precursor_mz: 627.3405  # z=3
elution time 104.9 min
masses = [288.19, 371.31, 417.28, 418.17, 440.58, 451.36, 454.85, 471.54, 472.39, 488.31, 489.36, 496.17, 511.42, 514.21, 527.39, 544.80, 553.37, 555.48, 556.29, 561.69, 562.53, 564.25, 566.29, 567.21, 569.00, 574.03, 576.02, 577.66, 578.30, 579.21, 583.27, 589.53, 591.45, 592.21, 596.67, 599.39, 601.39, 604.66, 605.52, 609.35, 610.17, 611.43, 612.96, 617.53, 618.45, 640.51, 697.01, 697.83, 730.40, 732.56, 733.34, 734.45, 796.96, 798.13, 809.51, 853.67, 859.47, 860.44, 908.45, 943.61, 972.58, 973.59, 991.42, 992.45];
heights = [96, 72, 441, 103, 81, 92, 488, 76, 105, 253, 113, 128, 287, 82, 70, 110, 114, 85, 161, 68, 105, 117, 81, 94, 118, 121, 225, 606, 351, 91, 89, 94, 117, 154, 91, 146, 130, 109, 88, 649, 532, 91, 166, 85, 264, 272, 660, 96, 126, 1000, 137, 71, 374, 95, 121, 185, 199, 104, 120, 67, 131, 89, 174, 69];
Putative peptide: (tmtpro)-GGFENVLEEIAELR [0.90]
Modifications: a TMTpro tag on the N-terminus; Calculated mass: 1879.0012 Da; Protein: Centriolin (CNTRL, Q7Z7A1); Protein's organism: Homo sapiens; Observed mass: 1879.000 Da
Ion assignments: 288.19: y2; 417.28: y3; 488.31: y4; 601.39: y5; 730.40: y6; 859.47: y7; 972.58: y8; 566.29: b3; 809.51: b5; 908.45: b6; 454.85: b6++; 511.42: b7++; 576.02: b8++; 640.51: b9++; 697.01: b10++; 732.56: b11++; 796.96: b12++; 853.67: b13++; 527.39: y9-H2O++; 418.17: y3 13C; 489.36: y4 13C; 860.44: y7 13C; 973.59: y8 13C

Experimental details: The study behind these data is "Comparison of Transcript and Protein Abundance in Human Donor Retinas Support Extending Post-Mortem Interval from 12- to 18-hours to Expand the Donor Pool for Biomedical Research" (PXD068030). The sample was prepared from Homo sapiens. Peptides were produced with trypsin as the protease. Recorded with CID fragmentation (instrument: Orbitrap Eclipse). The fragment scans are low resolution (about ±0.5 m/z).